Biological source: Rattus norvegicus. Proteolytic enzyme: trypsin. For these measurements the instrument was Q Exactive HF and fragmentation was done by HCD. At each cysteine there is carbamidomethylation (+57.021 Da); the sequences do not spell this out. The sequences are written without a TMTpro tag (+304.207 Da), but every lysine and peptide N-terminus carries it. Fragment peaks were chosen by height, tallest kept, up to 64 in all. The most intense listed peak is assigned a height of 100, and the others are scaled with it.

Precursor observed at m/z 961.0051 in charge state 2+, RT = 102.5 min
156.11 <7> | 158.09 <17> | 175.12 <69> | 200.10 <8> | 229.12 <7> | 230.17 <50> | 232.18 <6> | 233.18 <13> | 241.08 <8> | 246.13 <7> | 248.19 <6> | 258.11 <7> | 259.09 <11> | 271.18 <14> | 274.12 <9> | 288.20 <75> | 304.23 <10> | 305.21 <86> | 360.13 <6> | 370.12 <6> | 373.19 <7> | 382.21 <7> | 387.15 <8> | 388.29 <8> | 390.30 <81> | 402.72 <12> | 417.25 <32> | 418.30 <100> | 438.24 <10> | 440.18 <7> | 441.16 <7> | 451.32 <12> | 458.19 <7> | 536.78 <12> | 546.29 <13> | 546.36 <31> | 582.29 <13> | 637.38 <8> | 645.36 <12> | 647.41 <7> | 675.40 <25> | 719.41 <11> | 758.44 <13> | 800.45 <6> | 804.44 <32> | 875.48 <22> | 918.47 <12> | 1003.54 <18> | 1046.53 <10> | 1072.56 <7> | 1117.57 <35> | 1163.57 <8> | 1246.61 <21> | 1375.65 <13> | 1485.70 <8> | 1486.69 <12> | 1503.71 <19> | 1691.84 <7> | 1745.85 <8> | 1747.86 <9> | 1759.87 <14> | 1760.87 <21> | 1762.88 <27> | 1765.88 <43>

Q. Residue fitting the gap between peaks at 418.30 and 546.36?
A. A gap of 128.06 fits glutamine (Q), residue mass 128.06.

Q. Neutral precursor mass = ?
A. 1919.996 Da. Working: subtract the proton mass 1.00728 from the m/z, then multiply by 2.

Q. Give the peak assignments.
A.
- 175.12: y1 +R
- 288.20: y2 +L
- 417.25: y3 +E
- 546.29: y4 +E
- 645.36: y5 +V
- 758.44: y6 +L
- 918.47: y7 +C
- 1046.53: y8 +Q
- 1117.57: y9 +A
- 1246.61: y10 +E
- 1375.65: y11 +E
- 1503.71: y12 +Q
- 418.30: b1 +I
- 546.36: b2 +Q
- 675.40: b3 +E
- 804.44: b4 +E
- 875.48: b5 +A
- 1003.54: b6 +Q
- 1163.57: b7 +C
- 158.09: y1-17
- 271.18: y2-17
- 1485.70: y12-18
- 1486.69: y12-17
- 390.30: a1
- 647.41: a3
- 200.10: int AQ
- 229.12: int VE
- 241.08: int EE-18
- 246.13: int CL-28
- 258.11: int QE
- 259.09: int EE
- 274.12: int CL
- 360.13: int AQC
- 373.19: int CLV
- 387.15: int QEE
- 458.19: int QEEA
- 305.21: intact tag

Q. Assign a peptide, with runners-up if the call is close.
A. IQEEAQCLVEELR (prob. 99%)

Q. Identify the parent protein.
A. Cytochrome P450 2B1 (Cyp2b1, P00176), residues 146 to 158; the same sequence is also encoded elsewhere (other genes: 4).